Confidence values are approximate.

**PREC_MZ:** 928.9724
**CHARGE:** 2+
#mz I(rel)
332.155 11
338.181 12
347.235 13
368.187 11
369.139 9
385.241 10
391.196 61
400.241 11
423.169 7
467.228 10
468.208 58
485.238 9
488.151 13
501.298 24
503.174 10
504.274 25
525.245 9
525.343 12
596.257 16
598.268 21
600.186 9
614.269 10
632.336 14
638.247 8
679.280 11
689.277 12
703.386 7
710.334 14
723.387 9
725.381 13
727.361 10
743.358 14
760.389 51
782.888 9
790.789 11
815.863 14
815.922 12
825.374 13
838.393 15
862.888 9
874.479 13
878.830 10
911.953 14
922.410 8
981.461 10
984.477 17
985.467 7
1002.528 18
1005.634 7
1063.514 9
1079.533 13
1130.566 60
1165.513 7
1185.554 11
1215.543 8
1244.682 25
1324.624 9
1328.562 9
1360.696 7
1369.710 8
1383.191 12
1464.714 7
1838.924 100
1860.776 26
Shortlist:
* QVQEEIQELQQISER, 0.99
Molecular formula: C77H129N23O30 | Theoretical neutral mass: 1855.9276 Da | Explained intensity: 41% | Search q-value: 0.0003 | Organism: Mus musculus | Neutral mass: 1855.930 Da | Residues the ladder does not order: Q1-E4, S13-R15
Fragment annotation: 338.18 b3-H2O, 391.20 y3, 467.23 b4-H2O, 468.21 b4-NH3, 485.24 b4, 504.27 y4, 596.26 b5-H2O, 614.27 b5, 632.34 y5, 710.33 b6-NH3, 727.36 b6, 743.36 y6-NH3, 760.39 y6, 838.39 b7-NH3, 984.48 b8, 1002.53 y8, 1079.53 b9-H2O, 1130.57 y9

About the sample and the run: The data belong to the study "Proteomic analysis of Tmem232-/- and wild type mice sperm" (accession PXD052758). Sample origin: Mus musculus. Sample details: material: sperm from caudal epididymis; time: 8 weeks old; multiplexed genotypes: Tmem232 knockout and wild type. The sample was digested using trypsin. Spectra were acquired on timsTOF Pro. Multiply charged fragments may be listed at their singly charged m/z, since the data were charge-deconvoluted.